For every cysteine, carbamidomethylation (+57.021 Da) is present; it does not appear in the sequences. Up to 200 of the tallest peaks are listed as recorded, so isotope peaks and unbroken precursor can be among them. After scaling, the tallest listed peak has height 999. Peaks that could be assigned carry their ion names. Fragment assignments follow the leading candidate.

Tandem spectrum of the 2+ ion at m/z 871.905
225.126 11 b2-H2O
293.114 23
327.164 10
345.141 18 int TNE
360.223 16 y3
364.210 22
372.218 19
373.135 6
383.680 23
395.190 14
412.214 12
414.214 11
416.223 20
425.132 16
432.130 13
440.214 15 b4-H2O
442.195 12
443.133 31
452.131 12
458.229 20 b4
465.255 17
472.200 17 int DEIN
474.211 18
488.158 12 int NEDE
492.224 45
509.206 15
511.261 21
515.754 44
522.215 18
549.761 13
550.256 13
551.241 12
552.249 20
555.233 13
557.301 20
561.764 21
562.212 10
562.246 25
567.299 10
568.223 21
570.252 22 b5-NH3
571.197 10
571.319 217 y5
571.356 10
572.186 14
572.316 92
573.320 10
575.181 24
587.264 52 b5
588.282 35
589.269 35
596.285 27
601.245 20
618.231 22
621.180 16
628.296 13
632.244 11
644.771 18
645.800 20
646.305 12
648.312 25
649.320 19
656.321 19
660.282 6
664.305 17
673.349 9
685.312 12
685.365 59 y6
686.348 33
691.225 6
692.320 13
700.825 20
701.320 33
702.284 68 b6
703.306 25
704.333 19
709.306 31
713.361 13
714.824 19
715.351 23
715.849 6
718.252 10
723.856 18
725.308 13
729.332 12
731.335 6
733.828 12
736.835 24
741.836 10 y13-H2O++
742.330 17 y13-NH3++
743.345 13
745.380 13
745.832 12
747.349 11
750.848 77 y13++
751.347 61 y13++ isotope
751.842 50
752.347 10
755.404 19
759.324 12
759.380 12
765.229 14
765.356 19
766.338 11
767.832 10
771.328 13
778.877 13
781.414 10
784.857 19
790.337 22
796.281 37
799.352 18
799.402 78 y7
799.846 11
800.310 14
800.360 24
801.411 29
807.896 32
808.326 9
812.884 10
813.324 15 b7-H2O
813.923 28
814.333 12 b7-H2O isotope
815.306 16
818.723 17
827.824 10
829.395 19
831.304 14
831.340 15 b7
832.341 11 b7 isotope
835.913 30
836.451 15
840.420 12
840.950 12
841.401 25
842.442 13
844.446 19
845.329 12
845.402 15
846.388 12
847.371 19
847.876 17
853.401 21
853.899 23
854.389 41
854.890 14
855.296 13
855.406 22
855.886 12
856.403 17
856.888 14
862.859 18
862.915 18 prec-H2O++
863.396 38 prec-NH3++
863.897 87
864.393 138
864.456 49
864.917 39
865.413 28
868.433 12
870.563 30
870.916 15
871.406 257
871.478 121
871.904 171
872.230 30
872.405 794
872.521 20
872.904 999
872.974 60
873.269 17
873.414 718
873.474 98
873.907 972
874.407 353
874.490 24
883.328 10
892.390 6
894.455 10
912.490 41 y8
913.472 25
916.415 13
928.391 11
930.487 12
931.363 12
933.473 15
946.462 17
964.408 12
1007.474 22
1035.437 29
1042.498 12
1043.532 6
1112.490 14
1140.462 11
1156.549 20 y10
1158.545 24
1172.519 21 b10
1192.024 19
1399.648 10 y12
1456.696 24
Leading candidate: EITNEDEINNPNNVK (confidence 90%)
Formula: C71H115N21O30
Explained intensity: 11%
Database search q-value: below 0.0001

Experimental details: Species: Flavobacterium sp. F52. Experimental condition: strain: DSM2064 (UW101); material: whole cells; medium: minimal A medium with xyloglucan. Protein cleavage by trypsin. Run on Orbitrap Fusion.